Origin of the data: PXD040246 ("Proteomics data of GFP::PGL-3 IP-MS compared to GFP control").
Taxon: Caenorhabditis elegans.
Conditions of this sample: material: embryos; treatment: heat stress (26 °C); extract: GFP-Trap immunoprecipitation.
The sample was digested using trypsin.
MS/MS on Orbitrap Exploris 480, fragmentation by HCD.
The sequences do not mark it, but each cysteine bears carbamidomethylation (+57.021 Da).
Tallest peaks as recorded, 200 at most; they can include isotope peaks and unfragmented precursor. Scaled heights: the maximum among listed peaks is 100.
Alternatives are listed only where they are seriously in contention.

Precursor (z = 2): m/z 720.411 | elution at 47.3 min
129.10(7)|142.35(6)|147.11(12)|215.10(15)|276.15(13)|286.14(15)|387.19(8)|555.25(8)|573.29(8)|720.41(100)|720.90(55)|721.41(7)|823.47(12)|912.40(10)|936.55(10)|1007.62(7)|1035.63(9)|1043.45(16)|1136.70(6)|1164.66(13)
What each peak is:
147.11 y1 +K
276.15 y2 +E
215.10 b2 +DV
823.47 b7
936.55 b8 +I
1164.66 b10 +VE
129.10 y1-H2O
387.19 y3-H2O
720.41 precursor 2+
720.90 precursor 2+ iso1
721.41 precursor 2+ iso2
Rank 1: DVLRLPEIVEEK
Conf.: secure, 99%
Mods: none
Formula: C64H110N16O21
Monoisotopic mass: 1438.8031 Da
Share of listed intensity explained: 75%
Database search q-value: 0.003
Taxon: Caenorhabditis elegans
Observed mass: 1438.807 Da